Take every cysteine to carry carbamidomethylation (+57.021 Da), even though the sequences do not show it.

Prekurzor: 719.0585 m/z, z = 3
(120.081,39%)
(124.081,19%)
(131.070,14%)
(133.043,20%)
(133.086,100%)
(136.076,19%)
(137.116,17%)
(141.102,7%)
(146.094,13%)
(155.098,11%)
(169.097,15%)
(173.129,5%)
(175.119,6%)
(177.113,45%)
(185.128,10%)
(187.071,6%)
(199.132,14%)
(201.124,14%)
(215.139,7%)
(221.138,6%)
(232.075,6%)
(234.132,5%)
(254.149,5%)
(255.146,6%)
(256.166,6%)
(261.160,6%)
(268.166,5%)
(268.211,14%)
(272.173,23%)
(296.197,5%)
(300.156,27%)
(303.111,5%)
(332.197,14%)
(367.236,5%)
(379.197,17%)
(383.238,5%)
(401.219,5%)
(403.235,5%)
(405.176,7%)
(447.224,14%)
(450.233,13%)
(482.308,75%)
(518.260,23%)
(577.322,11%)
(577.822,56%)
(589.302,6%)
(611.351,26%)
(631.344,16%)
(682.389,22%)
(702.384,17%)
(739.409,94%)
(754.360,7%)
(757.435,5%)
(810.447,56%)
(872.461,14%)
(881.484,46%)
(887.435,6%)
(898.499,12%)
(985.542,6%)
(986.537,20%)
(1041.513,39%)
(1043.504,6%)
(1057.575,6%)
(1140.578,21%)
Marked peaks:
mz,ion
175.119,y1
272.173,y2
482.308,y4
611.351,y5
682.389,y6
739.409,y7
810.447,y8
881.484,y9
1041.513,y10
1140.578,y11
187.071,b2
300.156,b3
447.224,b4
518.260,b5
631.344,b6
702.384,b7
255.146,y2-NH3
898.499,b9-H2O
173.129,TV-CO internal
185.128,AL internal
201.124,TV internal
215.139,LT internal
232.075,CA internal
256.166,ALA internal
261.160,IF internal
303.111,CAA internal
332.197,IFA internal
403.235,FALA internal
120.081,Imm-F
133.043,Imm-C(cam)
Shortlist:
- ADIFALALTVVCAAGAEPLPR - almost certain, 99%
PTMs: only the fixed ones
Monoisotopic mass: 2154.1507 Da
Protein match: Wee1-like protein kinase (WEE1, P30291)
Residues: 498-518
Order not shown by the fragments: A1-D2, L8-V10, P18-L19

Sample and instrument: Sample origin: Homo sapiens. The study compares protein turnover and steady-state protein levels between the diploid RPE-1 cell line and a trisomic derivative. Fully SILAC-labelled cells were pulsed with azidohomoalanine (AHA) and chased for several time points, and steady-state levels were compared by standard SILAC mixing of the two cell lines. Conditions of this sample: strain: RPE-1; material: cells; time: 2 h chase. Protein digestion was performed with trypsin. Fragmentation = HCD.